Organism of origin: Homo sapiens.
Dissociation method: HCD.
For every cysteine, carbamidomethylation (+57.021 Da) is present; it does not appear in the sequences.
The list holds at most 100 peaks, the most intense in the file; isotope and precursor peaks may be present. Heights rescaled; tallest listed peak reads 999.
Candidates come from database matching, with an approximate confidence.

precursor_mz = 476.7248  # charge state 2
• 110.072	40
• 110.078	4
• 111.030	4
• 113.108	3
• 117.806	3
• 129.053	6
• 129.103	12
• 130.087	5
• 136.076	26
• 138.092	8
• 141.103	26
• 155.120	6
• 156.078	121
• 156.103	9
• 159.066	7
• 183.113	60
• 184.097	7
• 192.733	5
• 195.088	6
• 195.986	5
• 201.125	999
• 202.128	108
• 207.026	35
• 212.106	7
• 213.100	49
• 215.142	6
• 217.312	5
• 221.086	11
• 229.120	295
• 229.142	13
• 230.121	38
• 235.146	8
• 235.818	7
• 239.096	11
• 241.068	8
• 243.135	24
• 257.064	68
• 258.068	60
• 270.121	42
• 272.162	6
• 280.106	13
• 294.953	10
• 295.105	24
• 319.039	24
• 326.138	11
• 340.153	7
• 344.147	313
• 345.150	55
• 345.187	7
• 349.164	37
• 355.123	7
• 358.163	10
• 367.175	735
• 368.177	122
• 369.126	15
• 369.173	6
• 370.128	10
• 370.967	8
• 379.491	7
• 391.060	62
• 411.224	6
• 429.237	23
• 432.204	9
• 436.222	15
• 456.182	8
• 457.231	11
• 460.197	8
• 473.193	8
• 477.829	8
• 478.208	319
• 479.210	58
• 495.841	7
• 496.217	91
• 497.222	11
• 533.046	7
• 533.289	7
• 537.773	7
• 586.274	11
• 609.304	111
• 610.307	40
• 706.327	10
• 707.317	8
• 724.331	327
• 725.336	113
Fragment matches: 110.072 Imm-H | 156.078 y(1) | 195.088 y(2)-H2O | 201.125 a(2) | 202.128 a(2) 13C | 212.106 int. PGG | 213.100 y(2) | 215.142 int. IE-CO | 229.120 b(2) | 230.121 b(2) 13C | 243.135 int. IE | 270.121 y(3) | 326.138 b(3)-H2O | 340.153 int. DIE-H2O | 344.147 b(3) | 345.150 b(3) 13C | 349.164 y(4)-H2O | 358.163 int. DIE | 367.175 y(4) | 368.177 y(4) 13C | 429.237 a(4) | 457.231 b(4) | 496.217 y(5) | 497.222 y(5) 13C | 586.274 b(5) | 609.304 y(6) | 610.307 y(6) 13C | 724.331 y(7) | 725.336 y(7) 13C
Peptide: DLDIEPGGH (prob. 99%)
Modified residues: none
Chemical formula: C40H61N11O16
Precursor error: +5.5 ppm
Cleavages seen: 7 of 8
Species: Homo sapiens